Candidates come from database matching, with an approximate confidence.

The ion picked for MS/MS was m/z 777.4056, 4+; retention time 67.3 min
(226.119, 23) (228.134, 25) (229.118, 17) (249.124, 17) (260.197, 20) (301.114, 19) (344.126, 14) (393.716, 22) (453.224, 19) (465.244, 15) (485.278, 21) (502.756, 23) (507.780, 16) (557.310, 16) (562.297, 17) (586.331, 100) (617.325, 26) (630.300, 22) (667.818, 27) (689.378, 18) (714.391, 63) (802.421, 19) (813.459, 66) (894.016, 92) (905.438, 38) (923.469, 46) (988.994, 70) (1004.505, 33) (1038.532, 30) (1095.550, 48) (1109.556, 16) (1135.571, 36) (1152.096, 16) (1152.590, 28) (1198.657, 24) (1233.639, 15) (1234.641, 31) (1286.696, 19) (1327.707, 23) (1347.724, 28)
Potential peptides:
* QAKPGPPQLNVMNQMQQEKELTENILK, probability 90%
PTMs: none
Precursor mass error: -0.6 ppm
Backbone bonds with an ion: 7 of 26
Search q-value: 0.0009
Source protein: Integrator complex subunit 8 (Ints8, Q80V86)
Protein positions: 163-189
Organism: Mus musculus
Order taken from the database: Q1-Q8, N13-Q14, M15-I25, L26-K27
Fragment ions:
- y2, 260.197
- b8-H2O^2, 393.716
- b5-NH3, 465.244
- b10-NH3^2, 507.780
- b11-NH3^2, 557.310
- b6-NH3, 562.297
- y13^2, 802.421
- y15^2, 923.469
- y16^2, 988.994
- y17^2, 1038.532
- y18^2, 1095.550
- y19^2, 1152.096
- y19^2 M+1, 1152.590
- y10-H2O, 1198.657
- y11-NH3, 1327.707

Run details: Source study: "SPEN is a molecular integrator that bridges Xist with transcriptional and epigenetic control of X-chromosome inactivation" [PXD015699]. The sample analysed here came from Mus musculus. The sample: material: nuclear extract; extract: GFP-trap immunoprecipitate. Proteins were digested with trypsin. Fragment spectra were generated by HCD and measured on Q Exactive HF-X.